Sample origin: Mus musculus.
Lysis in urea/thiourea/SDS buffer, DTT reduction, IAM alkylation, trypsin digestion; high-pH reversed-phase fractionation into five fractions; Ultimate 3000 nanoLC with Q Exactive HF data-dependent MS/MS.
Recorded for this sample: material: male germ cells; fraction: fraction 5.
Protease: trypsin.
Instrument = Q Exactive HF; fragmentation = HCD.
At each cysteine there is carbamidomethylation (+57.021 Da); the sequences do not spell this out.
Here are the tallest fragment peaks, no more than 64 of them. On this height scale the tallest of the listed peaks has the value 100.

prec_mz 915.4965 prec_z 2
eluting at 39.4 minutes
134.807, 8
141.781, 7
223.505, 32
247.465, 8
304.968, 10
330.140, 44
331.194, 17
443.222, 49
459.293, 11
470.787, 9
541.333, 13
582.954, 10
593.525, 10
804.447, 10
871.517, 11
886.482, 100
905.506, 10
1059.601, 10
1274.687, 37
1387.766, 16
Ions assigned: {"330.140": "b3", "331.194": "y3", "443.222": "b4", "459.293": "y4", "541.333": "int(PLTTK)", "871.517": "y8", "1059.601": "y10", "1274.687": "y12", "1387.766": "y13"}
Proposed sequence: NSQLLSQSTPLTTKPSK
Confidence: 0.90
Mods: none | Chemical formula: C78H136N22O28 | Calculated mass: 1828.9894 Da | Share of listed intensity explained: 49% | Bonds covered: 7 of 16 | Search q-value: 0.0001 | Precursor neutral mass: 1828.978 Da | Stretches of unproven order: N1-Q3, S6-Q7, S8-T9, P10-T13, P15-K17